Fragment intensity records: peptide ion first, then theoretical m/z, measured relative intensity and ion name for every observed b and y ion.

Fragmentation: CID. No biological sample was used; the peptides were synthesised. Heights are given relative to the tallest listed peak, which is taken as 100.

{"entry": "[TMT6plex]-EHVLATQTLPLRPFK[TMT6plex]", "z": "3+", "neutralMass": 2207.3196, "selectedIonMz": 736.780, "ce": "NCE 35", "ions": [[248.639, 1, "b2(2+)"], [298.174, 1, "b3(2+)"], [354.716, 3, "b4(2+)"], [359.213, 15, "b1"], [376.276, 25, "y1"], [390.234, 4, "b5(2+)"], [440.758, 4, "b6(2+)"], [445.295, 3, "y5(2+)"], [493.821, 8, "y6(2+)"], [496.272, 20, "b2"], [504.787, 4, "b7(2+)"], [523.344, 3, "y2"], [550.363, 5, "y7(2+)"], [555.311, 5, "b8(2+)"], [595.340, 23, "b3"], [600.887, 4, "y8(2+)"], [611.853, 1, "b9(2+)"], [620.397, 25, "y3"], [660.380, 5, "b10(2+)"], [664.916, 8, "y9(2+)"], [708.424, 37, "b4"], [715.440, 100, "y10(2+)"], [750.959, 19, "y11(2+)"], [776.498, 3, "y4"], [779.461, 12, "b5"], [794.972, 16, "b12(2+)"], [807.501, 61, "y12(2+)"], [843.499, 5, "b13(2+)"], [857.035, 33, "y13(2+)"], [880.509, 8, "b6"], [889.582, 3, "y5"], [917.033, 17, "b14(2+)"], [925.564, 52, "y14(2+)"], [986.635, 21, "y6"], [1008.568, 5, "b7"], [1099.719, 5, "y7"], [1109.615, 3, "b8"], [1200.767, 4, "y8"], [1222.699, 3, "b9"], [1319.752, 4, "b10"], [1328.825, 3, "y9"], [1429.873, 3, "y10"], [1432.836, 1, "b11"], [1500.910, 3, "y11"], [1613.994, 3, "y12"]]}

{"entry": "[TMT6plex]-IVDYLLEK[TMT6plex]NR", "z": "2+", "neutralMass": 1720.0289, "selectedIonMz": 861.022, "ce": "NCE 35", "ions": [[343.254, 22, "b1"], [442.323, 15, "b2"], [444.777, 1, "y5(2+)"], [557.350, 100, "b3"], [582.851, 62, "y7(2+)"], [640.364, 6, "y8(2+)"], [646.420, 32, "y3"], [689.898, 4, "y9(2+)"], [716.944, 7, "b8(2+)"], [720.413, 17, "b4"], [773.966, 16, "b9(2+)"], [775.462, 19, "y4"], [833.497, 23, "b5"], [888.546, 16, "y5"], [946.581, 13, "b6"], [1001.630, 14, "y6"], [1075.624, 21, "b7"], [1164.694, 91, "y7"], [1279.721, 21, "y8"], [1378.789, 30, "y9"], [1432.882, 3, "b8"], [1546.925, 13, "b9"]]}

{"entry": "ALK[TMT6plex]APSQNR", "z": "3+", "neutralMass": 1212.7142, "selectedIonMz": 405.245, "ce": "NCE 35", "ions": [[175.119, 23, "y1"], [185.128, 13, "b2"], [271.697, 77, "b3(2+)"], [289.162, 3, "y2"], [301.156, 62, "y5(2+)"], [307.215, 42, "b4(2+)"], [336.675, 20, "y6(2+)"], [355.742, 20, "b5(2+)"], [417.220, 3, "y3"], [463.287, 3, "b7(2+)"], [504.252, 7, "y4"], [515.304, 25, "y7(2+)"], [520.309, 18, "b8(2+)"], [542.386, 50, "b3"], [571.846, 3, "y8(2+)"], [601.305, 100, "y5"], [613.423, 23, "b4"], [672.342, 7, "y6"]]}

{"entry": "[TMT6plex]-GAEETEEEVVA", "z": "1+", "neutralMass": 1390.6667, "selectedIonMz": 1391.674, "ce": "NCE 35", "ions": [[487.271, 4, "b3"], [616.314, 7, "b4"], [717.362, 6, "b5"], [846.404, 15, "b6"], [975.447, 24, "b7"], [1104.489, 74, "b8"], [1105.490, 7, "y10"], [1203.558, 100, "b9"], [1302.626, 82, "b10"]]}

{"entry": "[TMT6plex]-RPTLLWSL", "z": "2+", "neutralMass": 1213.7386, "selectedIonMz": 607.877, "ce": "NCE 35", "ions": [[219.134, 10, "y2"], [349.232, 10, "b4(2+)"], [386.271, 19, "b1"], [405.213, 47, "y3"], [498.813, 100, "b6(2+)"], [518.297, 1, "y4"], [542.329, 96, "b7(2+)"], [584.372, 7, "b3"], [697.456, 16, "b4"], [810.540, 77, "b5"], [829.482, 8, "y7"], [996.619, 36, "b6"], [1083.651, 4, "b7"]]}

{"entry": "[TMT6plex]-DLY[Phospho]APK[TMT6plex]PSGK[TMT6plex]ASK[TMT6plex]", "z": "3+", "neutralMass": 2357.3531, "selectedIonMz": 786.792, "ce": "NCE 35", "ions": [[345.197, 22, "b1"], [376.276, 6, "y1"], [446.305, 2, "y4(2+)"], [458.281, 9, "b2"], [463.308, 7, "y2"], [474.816, 6, "y5(2+)"], [518.332, 2, "y6(2+)"], [534.345, 8, "y3"], [566.858, 100, "y7(2+)"], [613.833, 59, "b6(2+)"], [662.359, 1, "b7(2+)"], [701.311, 19, "b3"], [705.875, 1, "b8(2+)"], [734.386, 25, "b9(2+)"], [745.487, 23, "y8(2+)"], [772.348, 9, "b4"], [794.013, 50, "y9(2+)"], [829.532, 33, "y10(2+)"], [869.401, 2, "b5"], [891.603, 3, "y4"], [913.015, 5, "b10(2+)"], [948.624, 13, "y5"], [951.047, 8, "y11(2+)"], [992.050, 2, "b12(2+)"], [1007.589, 22, "y12(2+)"], [1035.656, 4, "y6"], [1132.709, 81, "y7"], [1226.659, 23, "b6"]]}

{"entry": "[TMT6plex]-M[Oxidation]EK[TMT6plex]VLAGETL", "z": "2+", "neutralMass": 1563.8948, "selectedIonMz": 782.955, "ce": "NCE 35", "ions": [[233.150, 1, "y2"], [377.206, 2, "b1"], [490.251, 2, "y5"], [506.248, 36, "b2"], [538.333, 30, "b5(2+)"], [573.852, 63, "b6(2+)"], [602.362, 16, "b7(2+)"], [603.335, 5, "y6"], [666.883, 94, "b8(2+)"], [702.403, 2, "y7"], [717.407, 100, "b9(2+)"], [863.506, 3, "b3"], [962.575, 8, "b4"], [1059.661, 14, "y8"], [1075.659, 9, "b5"], [1146.696, 3, "b6"], [1188.704, 8, "y9"], [1203.717, 1, "b7"], [1332.760, 3, "b8"]]}

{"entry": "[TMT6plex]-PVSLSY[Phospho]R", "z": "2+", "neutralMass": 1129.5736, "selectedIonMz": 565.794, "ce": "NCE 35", "ions": [[175.119, 29, "y1"], [327.223, 4, "b1"], [353.152, 2, "y5(2+)"], [402.686, 9, "y6(2+)"], [418.149, 12, "y2"], [426.291, 75, "b2"], [505.181, 44, "y3"], [513.323, 55, "b3"], [618.265, 31, "y4"], [626.407, 55, "b4"], [705.297, 100, "y5"], [713.440, 43, "b5"], [804.365, 29, "y6"], [956.469, 66, "b6"]]}

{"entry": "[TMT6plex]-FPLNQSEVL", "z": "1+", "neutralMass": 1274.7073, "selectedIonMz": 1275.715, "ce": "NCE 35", "ions": [[377.239, 5, "b1"], [474.291, 1, "b2"], [587.375, 8, "b3"], [701.418, 12, "b4"], [829.477, 20, "b5"], [899.483, 31, "y8"], [916.509, 14, "b6"], [1045.552, 80, "b7"], [1144.620, 100, "b8"]]}

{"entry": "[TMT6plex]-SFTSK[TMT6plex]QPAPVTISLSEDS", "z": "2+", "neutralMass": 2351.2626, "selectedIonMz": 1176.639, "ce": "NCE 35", "ions": [[464.271, 1, "b2"], [565.318, 3, "b3"], [637.268, 2, "y6"], [652.350, 3, "b4"], [701.908, 3, "b9(2+)"], [751.443, 29, "b10(2+)"], [801.966, 35, "b11(2+)"], [851.399, 3, "y8"], [858.508, 20, "b12(2+)"], [902.024, 34, "b13(2+)"], [945.007, 4, "y16(2+)"], [950.468, 2, "y9"], [958.567, 11, "b14(2+)"], [1002.083, 17, "b15(2+)"], [1009.608, 14, "b5"], [1047.520, 10, "y10"], [1066.604, 15, "b16(2+)"], [1118.558, 1, "y11"], [1124.117, 100, "b17(2+)"], [1137.667, 52, "b6"], [1215.610, 9, "y12"], [1234.720, 3, "b7"], [1305.757, 46, "b8"], [1343.669, 1, "y13"], [1501.878, 13, "b10"], [1602.926, 4, "b11"], [1700.927, 1, "y14"], [1716.010, 5, "b12"], [1787.959, 2, "y15"], [1803.042, 1, "b13"], [1889.006, 1, "y16"]]}

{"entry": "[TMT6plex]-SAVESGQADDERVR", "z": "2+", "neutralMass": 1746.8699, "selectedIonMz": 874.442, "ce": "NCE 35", "ions": [[274.187, 3, "y2"], [317.202, 3, "b1"], [388.239, 12, "b2"], [430.288, 17, "y3"], [487.308, 16, "b3"], [559.331, 84, "y4"], [616.350, 40, "b4"], [631.292, 2, "y11(2+)"], [674.358, 78, "y5"], [703.382, 10, "b5"], [716.345, 12, "y13(2+)"], [760.404, 16, "b6"], [787.386, 28, "b13(2+)"], [789.385, 7, "y6"], [888.462, 7, "b7"], [959.500, 12, "b8"], [988.481, 2, "y8"], [1074.526, 100, "b9"], [1132.534, 16, "y10"], [1189.553, 98, "b10"], [1261.577, 3, "y11"], [1318.596, 21, "b11"], [1431.682, 3, "y13"], [1474.697, 3, "b12"], [1573.766, 10, "b13"]]}

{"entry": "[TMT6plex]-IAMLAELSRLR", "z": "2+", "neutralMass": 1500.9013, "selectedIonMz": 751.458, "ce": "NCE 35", "ions": [[288.203, 26, "y2"], [343.254, 58, "b1"], [414.291, 42, "b2"], [444.304, 5, "y3"], [479.296, 11, "y8(2+)"], [531.336, 11, "y4"], [545.332, 53, "b3"], [580.334, 5, "y10(2+)"], [607.860, 42, "b9(2+)"], [644.420, 47, "y5"], [658.416, 53, "b4"], [664.402, 58, "b10(2+)"], [729.453, 89, "b5"], [773.463, 11, "y6"], [844.500, 26, "y7"], [858.496, 100, "b6"], [957.584, 16, "y8"], [971.580, 26, "b7"], [1058.612, 16, "b8"], [1088.625, 16, "y9"], [1159.662, 63, "y10"], [1214.713, 26, "b9"], [1327.797, 47, "b10"]]}

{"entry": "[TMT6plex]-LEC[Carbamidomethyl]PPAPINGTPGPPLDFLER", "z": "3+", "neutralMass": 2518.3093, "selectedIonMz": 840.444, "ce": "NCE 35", "ions": [[343.254, 2, "b1"], [417.246, 2, "y3"], [472.297, 4, "b2"], [493.769, 23, "y8(2+)"], [564.314, 9, "y4"], [570.806, 100, "y10(2+)"], [621.330, 4, "y11(2+)"], [632.328, 15, "b3"], [649.841, 2, "y12(2+)"], [679.341, 4, "y5"], [706.862, 4, "y13(2+)"], [729.380, 6, "b4"], [763.404, 6, "y14(2+)"], [792.425, 9, "y6"], [811.930, 43, "y15(2+)"], [826.433, 4, "b5"], [889.478, 6, "y7"], [895.975, 4, "y17(2+)"], [897.470, 70, "b6"], [986.531, 13, "y8"], [994.523, 2, "b7"], [1043.552, 17, "y9"], [1107.607, 15, "b8"], [1140.605, 60, "y10"], [1221.650, 9, "b9"], [1379.719, 23, "b11"]]}

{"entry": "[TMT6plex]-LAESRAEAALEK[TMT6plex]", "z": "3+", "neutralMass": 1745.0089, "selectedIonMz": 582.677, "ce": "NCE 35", "ions": [[343.254, 9, "b1"], [376.276, 26, "y1"], [393.737, 16, "b5(2+)"], [414.291, 8, "b2"], [429.256, 4, "b6(2+)"], [480.782, 1, "y7(2+)"], [493.777, 32, "b7(2+)"], [505.318, 27, "y2"], [529.296, 8, "b8(2+)"], [543.334, 67, "b3"], [558.832, 2, "y8(2+)"], [564.814, 14, "b9(2+)"], [602.348, 100, "y9(2+)"], [618.402, 24, "y3"], [621.356, 9, "b10(2+)"], [630.366, 4, "b4"], [666.870, 5, "y10(2+)"], [685.878, 23, "b11(2+)"], [689.440, 16, "y4"], [702.388, 29, "y11(2+)"], [760.477, 27, "y5"], [786.467, 16, "b5"], [889.519, 3, "y6"], [960.556, 8, "y7"], [986.547, 1, "b7"], [1128.621, 1, "b9"], [1241.705, 1, "b10"]]}